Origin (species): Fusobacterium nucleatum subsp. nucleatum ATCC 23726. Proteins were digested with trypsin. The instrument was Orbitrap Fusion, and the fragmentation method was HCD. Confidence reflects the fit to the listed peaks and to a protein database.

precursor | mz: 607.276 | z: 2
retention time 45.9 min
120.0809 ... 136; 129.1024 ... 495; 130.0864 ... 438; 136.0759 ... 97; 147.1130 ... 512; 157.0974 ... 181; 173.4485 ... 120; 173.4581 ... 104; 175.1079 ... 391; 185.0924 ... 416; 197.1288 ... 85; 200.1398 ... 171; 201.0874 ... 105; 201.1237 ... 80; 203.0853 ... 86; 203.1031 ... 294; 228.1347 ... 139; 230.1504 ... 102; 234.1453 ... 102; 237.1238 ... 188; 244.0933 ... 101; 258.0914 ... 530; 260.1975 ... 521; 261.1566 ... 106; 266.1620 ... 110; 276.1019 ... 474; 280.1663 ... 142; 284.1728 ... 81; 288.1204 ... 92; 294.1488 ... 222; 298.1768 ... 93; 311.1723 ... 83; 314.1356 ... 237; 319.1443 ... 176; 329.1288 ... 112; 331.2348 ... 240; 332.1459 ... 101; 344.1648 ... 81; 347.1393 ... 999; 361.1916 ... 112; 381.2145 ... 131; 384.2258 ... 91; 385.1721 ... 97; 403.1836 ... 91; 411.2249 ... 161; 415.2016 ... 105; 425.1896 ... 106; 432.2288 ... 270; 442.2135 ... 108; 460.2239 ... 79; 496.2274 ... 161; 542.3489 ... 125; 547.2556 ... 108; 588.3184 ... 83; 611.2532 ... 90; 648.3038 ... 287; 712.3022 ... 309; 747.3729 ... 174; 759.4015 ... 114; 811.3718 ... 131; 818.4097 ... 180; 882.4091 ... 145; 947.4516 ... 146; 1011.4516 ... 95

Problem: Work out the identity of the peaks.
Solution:
  147.1130 y1
  294.1488 y2
  425.1896 y3
  496.2274 y4
  611.2532 y5
  712.3022 y6
  811.3718 y7
  882.4091 y8
  1011.4516 y9
  203.1031 b2
  332.1459 b3
  403.1836 b4
  129.1024 y1-H2O
  130.0864 y1-NH3
  230.1504 y2-CH4SO
  361.1916 y3-CH4SO
  432.2288 y4-CH4SO
  547.2556 y5-CH4SO
  648.3038 y6-CH4SO
  747.3729 y7-CH4SO
  818.4097 y8-CH4SO
  947.4516 y9-CH4SO
  185.0924 b2-H2O
  314.1356 b3-H2O
  385.1721 b4-H2O
  175.1079 a2
  288.1204 internal-TDA

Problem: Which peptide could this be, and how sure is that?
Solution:
* TTEAVTDAMM(ox)K (0.95)